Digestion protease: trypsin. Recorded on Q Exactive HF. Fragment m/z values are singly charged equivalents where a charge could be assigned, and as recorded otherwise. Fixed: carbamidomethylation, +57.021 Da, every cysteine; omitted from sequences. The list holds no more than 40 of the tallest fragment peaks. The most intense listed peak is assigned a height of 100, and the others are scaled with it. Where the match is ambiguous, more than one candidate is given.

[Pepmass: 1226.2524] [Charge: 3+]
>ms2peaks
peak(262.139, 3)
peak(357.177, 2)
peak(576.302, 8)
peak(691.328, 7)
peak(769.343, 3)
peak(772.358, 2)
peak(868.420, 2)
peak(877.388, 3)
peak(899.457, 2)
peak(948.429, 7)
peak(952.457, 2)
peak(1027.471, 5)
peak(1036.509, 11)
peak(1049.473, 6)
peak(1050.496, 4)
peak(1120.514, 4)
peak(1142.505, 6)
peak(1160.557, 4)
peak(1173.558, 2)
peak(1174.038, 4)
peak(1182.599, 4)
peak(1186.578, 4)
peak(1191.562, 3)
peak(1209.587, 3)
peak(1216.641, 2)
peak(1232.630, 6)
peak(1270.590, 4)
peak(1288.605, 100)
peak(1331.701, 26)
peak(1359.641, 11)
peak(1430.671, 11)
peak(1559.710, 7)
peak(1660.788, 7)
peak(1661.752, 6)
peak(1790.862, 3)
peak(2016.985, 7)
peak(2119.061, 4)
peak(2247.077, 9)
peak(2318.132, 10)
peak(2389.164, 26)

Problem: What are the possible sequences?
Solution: ILDGAEGKDHPVVPDDASSLTEAAPAATAADDKADDK (99%)

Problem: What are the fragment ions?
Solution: 262.14: y2 | 357.18: internal LDGA | 576.30: y5 | 691.33: y6 | 877.39: y8 | 899.46: b9 | 948.43: y9 | 952.46: b19^2 | 1036.51: b10 | 1049.47: y10 | 1120.51: y11 | 1173.56: y12-18 | 1186.58: b24-17^2 | 1191.56: y12 | 1232.63: b12 | 1270.59: y13-18 | 1288.61: y13 | 1331.70: b13 | 1359.64: y14 | 1430.67: y15 | 1559.71: y16 | 1660.79: y17 | 2016.99: b20 | 2247.08: b22 | 2318.13: b23 | 2389.16: b24

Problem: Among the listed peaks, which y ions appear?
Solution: y2, y5, y6, y8, y9, y10, y11, y12, y13, y14, y15, y16 and y17.

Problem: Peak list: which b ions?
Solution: b9, b10, b12, b13, b19, b20, b22, b23 and b24.